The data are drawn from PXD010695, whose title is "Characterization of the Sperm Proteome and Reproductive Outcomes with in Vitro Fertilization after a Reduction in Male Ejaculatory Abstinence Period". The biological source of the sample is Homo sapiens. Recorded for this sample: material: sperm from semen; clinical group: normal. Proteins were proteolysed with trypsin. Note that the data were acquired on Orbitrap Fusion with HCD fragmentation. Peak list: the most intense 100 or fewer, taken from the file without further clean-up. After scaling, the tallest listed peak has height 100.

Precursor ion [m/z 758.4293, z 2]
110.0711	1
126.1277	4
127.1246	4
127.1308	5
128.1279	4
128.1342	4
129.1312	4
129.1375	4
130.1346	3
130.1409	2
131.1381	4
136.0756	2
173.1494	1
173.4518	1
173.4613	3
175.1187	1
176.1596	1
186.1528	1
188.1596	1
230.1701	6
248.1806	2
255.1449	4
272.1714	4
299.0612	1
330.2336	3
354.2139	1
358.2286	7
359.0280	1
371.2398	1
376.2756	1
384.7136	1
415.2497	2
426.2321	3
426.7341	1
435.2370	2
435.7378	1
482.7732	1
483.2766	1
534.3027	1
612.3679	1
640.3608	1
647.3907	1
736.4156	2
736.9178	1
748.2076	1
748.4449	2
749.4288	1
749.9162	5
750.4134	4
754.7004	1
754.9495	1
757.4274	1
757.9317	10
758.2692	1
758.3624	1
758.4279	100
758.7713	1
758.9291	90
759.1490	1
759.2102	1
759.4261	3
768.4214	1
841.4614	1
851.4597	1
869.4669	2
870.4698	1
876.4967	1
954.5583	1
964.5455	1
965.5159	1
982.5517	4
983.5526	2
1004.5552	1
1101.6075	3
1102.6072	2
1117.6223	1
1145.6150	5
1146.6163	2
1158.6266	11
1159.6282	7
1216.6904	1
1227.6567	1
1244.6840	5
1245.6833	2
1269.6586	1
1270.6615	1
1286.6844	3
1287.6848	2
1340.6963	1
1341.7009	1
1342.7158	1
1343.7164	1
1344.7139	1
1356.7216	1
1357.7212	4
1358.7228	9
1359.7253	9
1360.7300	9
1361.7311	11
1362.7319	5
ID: [+229.1629]-QGPQQTLYVPR (0.99)
Elemental formula: C65[13C]4H111N18[15N]O19
Precursor error: +2.1 ppm
Bond coverage: 10 of 10
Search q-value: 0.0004
Protein's organism: Homo sapiens
Observed mass: 1514.844 Da
Matched peaks: 175.1187 is y1 +R, 272.1714 is y2 +P, 371.2398 is y3 +V, 534.3027 is y4 +Y, 647.3907 is y5 +L, 876.4967 is y7 +QT, 1004.5552 is y8 +Q, 1101.6075 is y9 +P, 1158.6266 is y10 +G, 358.2286 is b1 +[+229.1629]-Q, 415.2497 is b2 +G, 640.3608 is b4 +PQ, 768.4214 is b5 +Q, 869.4669 is b6 +T, 982.5517 is b7 +L, 1145.6150 is b8 +Y, 1244.6840 is b9 +V, 255.1449 is y2-NH3, 354.2139 is y3-NH3, 851.4597 is b6-H2O, 964.5455 is b7-H2O, 1227.6567 is b9-NH3, 330.2336 is a1, 612.3679 is a4, 954.5583 is a7, 1117.6223 is a8, 1216.6904 is a9, 749.4288 is p-H2O(2+), 749.9162 is p-NH3(2+), 758.4279 is p(2+), 136.0756 is immonium Y, 230.1701 is cleaved tag, 126.1277 is reporter ion, 127.1246 is reporter ion, 127.1308 is reporter ion, 128.1279 is reporter ion, 128.1342 is reporter ion, 129.1312 is reporter ion, 129.1375 is reporter ion, 130.1346 is reporter ion, 130.1409 is reporter ion, 131.1381 is reporter ion, 750.4134 is p-NH3(2+) 13C, 758.9291 is p(2+) 13C, 759.4261 is p(2+) 13C2, 870.4698 is b6 13C, 983.5526 is b7 13C, 1102.6072 is y9 13C, 1146.6163 is b8 13C, 1159.6282 is y10 13C, 1245.6833 is b9 13C